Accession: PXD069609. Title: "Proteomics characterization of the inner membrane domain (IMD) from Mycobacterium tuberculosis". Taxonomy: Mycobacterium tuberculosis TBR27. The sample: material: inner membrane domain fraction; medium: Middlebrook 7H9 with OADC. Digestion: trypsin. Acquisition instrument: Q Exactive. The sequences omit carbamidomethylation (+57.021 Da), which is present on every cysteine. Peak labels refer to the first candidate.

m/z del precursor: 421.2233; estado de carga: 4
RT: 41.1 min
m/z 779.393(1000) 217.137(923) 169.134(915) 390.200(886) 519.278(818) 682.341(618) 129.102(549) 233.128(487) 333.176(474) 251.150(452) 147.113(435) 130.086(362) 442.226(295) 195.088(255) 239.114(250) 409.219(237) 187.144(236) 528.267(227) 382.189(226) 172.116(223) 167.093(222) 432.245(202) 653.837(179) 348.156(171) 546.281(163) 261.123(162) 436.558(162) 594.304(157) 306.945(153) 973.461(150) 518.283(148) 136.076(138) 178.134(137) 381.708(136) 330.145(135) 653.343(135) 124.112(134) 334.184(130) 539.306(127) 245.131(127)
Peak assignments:
y1-H2O+	129.102
y1-NH3+	130.086
immonium Y	136.076
y1+	147.113
y3++	167.093
int GH	195.088
a2+	217.137
int PY-CO	233.128
int HT	239.114
b2+	245.131
int LH	251.150
int PY	261.123
int PYS-H2O	330.145
y3+	333.176
b9+++	334.184
int PYS	348.156
int MLH	382.189
y7++	390.200
int HTIG	409.219
y4+	432.245
y12+++	442.226
y5+	519.278
y11++	594.304
y6+	682.341
y7+	779.393
Potential peptides:
#1 LMLHTIGHPYSVGEK | 99%
Elemental formula: C76H120N20O21S | Intensity explained: 75% | Bonds covered: 9 of 14 | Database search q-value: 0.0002 | Neutral mass: 1680.864 Da